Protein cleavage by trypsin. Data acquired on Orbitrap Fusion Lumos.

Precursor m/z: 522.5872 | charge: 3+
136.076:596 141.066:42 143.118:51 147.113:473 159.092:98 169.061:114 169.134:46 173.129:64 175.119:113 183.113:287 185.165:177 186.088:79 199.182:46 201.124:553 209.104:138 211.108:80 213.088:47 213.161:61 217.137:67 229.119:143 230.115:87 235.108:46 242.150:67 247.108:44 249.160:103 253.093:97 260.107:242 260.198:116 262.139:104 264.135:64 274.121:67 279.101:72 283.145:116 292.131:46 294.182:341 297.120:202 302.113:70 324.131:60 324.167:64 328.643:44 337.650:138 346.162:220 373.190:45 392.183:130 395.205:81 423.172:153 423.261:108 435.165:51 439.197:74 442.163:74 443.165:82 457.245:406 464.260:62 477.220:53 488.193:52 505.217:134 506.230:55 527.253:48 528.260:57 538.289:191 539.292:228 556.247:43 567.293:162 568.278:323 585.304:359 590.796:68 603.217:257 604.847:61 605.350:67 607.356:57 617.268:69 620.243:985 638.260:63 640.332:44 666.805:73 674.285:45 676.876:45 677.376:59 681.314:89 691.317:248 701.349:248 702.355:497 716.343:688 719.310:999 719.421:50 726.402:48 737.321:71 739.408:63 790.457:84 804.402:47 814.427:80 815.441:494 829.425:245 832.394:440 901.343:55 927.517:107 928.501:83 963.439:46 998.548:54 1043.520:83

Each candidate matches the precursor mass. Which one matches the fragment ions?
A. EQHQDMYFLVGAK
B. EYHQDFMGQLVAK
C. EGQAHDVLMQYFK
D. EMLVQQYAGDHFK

EGQAHDVLMQYFK, listed as C.

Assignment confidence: near certain
Peak labels: 136.08 = Y immonium, 147.11 = y1, 169.06 = b2-H2O, 185.17 = VL-CO internal, 186.09 = GQ internal, 209.10 = AH internal, 213.16 = VL internal, 253.09 = HD internal, 260.11 = MQ internal, 264.14 = QY-CO internal, 292.13 = QY internal, 294.18 = y2, 297.12 = b3-H2O, 324.13 = AHD internal, 373.19 = LMQ internal, 423.17 = MQY internal, 439.20 = QYF internal, 457.25 = y3, 505.22 = b5-H2O, 567.29 = y4-H2O, 568.28 = y4-NH3, 585.30 = y4, 590.80 = y9^2, 620.24 = b6-H2O, 638.26 = b6, 716.34 = y5, 719.31 = b7-H2O, 737.32 = b7, 829.43 = y6, 832.39 = b8-H2O, 928.50 = y7, 963.44 = b9-H2O, 1043.52 = y8